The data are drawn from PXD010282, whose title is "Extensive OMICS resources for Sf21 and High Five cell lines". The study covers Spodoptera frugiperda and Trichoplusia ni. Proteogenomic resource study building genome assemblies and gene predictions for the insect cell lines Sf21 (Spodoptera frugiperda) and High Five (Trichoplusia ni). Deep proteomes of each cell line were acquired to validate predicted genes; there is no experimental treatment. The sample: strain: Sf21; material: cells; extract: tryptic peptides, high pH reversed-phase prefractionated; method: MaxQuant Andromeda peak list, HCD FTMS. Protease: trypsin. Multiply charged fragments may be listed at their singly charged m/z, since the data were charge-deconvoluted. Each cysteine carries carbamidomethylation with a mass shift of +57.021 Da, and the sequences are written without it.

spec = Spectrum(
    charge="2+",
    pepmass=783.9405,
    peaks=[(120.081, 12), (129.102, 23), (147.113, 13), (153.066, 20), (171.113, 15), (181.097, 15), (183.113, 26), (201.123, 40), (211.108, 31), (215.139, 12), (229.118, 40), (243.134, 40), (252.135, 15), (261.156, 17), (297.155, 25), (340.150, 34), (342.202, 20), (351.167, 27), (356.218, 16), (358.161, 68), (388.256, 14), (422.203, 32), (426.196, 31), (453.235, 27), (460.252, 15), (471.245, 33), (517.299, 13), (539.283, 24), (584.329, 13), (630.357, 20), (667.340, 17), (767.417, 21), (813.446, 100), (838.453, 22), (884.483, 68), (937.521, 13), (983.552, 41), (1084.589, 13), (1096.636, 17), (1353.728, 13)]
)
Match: EVELLVAPAQELQK
Est. probability: 0.99
Formula: C70H119N17O23 | Precursor error: -0.0 ppm | Backbone bonds with an ion: 9 of 13 | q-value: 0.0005 | Order taken from the database: E1-V2, P8-Q10, L12-Q13
Marked peaks: 129.102 = y1-H2O, 147.113 = y1, 171.113 = int VA, 201.123 = a2, 211.108 = b2-H2O, 215.139 = int EL-CO, 229.118 = b2, 243.134 = int EL, 297.155 = int PAQ, 340.150 = b3-H2O, 342.202 = int VEL, 356.218 = int ELL, 358.161 = b3, 388.256 = y3, 426.196 = int PAQE, 453.235 = b4-H2O, 471.245 = b4, 517.299 = y4, 539.283 = int PAQEL, 584.329 = b5, 667.340 = int PAQELQ, 813.446 = y7, 884.483 = y8, 983.552 = y9, 1096.636 = y10